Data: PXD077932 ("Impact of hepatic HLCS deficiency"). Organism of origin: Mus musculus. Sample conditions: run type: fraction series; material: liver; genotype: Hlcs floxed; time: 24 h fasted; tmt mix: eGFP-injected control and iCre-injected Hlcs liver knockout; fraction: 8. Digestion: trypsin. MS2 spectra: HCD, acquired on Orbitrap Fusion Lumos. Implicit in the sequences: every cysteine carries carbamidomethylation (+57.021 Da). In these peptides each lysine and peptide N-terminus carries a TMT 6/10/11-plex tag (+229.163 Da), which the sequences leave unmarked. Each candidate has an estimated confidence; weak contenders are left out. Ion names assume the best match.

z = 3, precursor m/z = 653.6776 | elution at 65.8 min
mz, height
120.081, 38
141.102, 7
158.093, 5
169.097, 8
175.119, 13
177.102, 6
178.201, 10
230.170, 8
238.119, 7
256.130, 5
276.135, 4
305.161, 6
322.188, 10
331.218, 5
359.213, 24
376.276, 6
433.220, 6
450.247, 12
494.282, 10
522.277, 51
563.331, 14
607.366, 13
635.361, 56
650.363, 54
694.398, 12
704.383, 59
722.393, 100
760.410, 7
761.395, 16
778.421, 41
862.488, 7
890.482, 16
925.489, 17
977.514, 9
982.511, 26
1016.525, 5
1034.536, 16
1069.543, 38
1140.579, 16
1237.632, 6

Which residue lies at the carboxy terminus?
It is arginine (R).

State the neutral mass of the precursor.
Mass (neutral) 1958.011 Da, computed as (m/z − 1.00728) × 3.

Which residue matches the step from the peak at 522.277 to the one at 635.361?
The gap is 113.084, which matches leucine or isoleucine (L/I), residue mass 113.084.

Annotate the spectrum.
{"y1": 175.119, "y2": 322.188, "y3": 450.247, "y4": 563.331, "y5": 650.363, "y6": 778.421, "y7": 925.489, "y8": 982.511, "y9": 1069.543, "y10": 1140.579, "y11": 1237.632, "b1": 359.213, "b2": 522.277, "b3": 635.361, "b4": 722.393, "b6": 890.482, "b7": 977.514, "b8": 1034.536, "y1-NH3": 158.093, "y2-NH3": 305.161, "y3-NH3": 433.220, "y6-H2O": 760.410, "y6-NH3": 761.395, "b4-H2O": 704.383, "b8-H2O": 1016.525, "a1": 331.218, "a2": 494.282, "a3": 607.366, "a4": 694.398, "a6": 862.488, "int PA-CO": 141.102, "int PA": 169.097, "int SPA-H2O": 238.119, "int SPA": 256.130, "int FQ": 276.135, "immonium F": 120.081, "tag ion": 230.170}

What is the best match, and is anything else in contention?
  EYLSPASGFQSLQFR	high

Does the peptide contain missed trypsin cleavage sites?
Count: 0.

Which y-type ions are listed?
y1, y2, y3, y4, y5, y6, y7, y8, y9, y10 and y11.

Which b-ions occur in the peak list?
b1, b2, b3, b4, b6, b7 and b8.

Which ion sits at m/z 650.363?
m/z 650.363 is y5: the last 5 residues (SLQFR), charge 1+.